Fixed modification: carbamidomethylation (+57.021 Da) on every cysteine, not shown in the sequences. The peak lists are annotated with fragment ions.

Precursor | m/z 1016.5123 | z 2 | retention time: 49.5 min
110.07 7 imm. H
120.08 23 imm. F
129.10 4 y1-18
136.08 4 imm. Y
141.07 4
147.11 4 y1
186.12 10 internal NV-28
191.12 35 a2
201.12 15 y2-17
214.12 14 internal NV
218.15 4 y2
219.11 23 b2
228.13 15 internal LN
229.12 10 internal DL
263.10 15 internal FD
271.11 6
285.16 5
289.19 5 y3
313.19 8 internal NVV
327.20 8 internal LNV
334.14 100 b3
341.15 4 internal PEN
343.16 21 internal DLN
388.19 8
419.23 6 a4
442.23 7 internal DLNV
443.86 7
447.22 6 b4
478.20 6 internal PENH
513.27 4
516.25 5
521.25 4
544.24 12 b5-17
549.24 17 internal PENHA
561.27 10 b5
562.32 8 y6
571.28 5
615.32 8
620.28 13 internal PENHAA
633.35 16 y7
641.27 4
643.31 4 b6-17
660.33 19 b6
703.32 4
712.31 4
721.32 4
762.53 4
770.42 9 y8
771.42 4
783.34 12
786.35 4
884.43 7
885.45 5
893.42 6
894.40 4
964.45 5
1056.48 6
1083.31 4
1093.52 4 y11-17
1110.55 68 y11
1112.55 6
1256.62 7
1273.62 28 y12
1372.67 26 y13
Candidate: AFDLNVVYPENHAATTAAK
Posterior probability: 0.99
PTMs: none; Cleavages seen: 13 of 18; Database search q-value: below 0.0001; Protein match: 2-hydroxyacyl-CoA dehydratase subunit D (fldB, A0A0B7GS50); Location: 60-78; Precursor neutral mass: 2031.010 Da; Order not fixed by the main ion series: A1-F2, P9-N11, A14-T16

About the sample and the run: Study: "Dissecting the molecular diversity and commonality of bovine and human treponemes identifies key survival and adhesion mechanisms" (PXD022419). The sample: material: cell pellet. The digesting enzyme was trypsin. Spectra were acquired on Q Exactive.